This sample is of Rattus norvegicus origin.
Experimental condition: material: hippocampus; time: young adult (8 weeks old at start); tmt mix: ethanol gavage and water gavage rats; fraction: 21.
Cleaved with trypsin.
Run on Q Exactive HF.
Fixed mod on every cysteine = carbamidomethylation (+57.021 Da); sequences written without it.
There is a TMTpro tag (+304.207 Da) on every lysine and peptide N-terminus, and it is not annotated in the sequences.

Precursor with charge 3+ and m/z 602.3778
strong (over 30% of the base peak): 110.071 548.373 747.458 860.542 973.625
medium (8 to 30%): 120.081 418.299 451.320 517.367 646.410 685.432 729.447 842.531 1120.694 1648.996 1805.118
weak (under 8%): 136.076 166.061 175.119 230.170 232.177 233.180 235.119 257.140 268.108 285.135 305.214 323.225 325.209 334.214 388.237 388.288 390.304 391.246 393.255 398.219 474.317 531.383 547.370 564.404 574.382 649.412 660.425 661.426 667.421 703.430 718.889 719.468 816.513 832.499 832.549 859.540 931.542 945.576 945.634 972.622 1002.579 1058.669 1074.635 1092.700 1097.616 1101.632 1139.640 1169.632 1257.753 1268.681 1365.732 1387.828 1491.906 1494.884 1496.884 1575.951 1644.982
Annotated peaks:
451.320	y1 +K
548.373	y2 +P
685.432	y3 +H
832.499	y4 +F
945.576	y5 +L
1058.669	y6 +L
1387.828	y9 +VET
418.299	b1 +L
517.367	b2 +V
646.410	b3 +E
747.458	b4 +T
860.542	b5 +L
973.625	b6 +L
1120.694	b7 +F
1257.753	b8 +H
667.421	y3-H2O
729.447	b4-H2O
842.531	b5-H2O
390.304	a1
719.468	a4
832.549	a5
945.634	a6
1092.700	a7
1805.118	precursor
235.119	HP internal
257.140	FH-CO internal
285.135	FH internal
398.219	LFH internal
110.071	immonium H
120.081	immonium F
305.214	intact tag
Interpretation: LVETLLFHPK - 99%
Elemental formula: C74[13C]14H143N15[15N]4O20; Error: +0.4 ppm; Cleavages seen: 9 of 9; Taxon: Rattus norvegicus; Order not shown by the fragments: none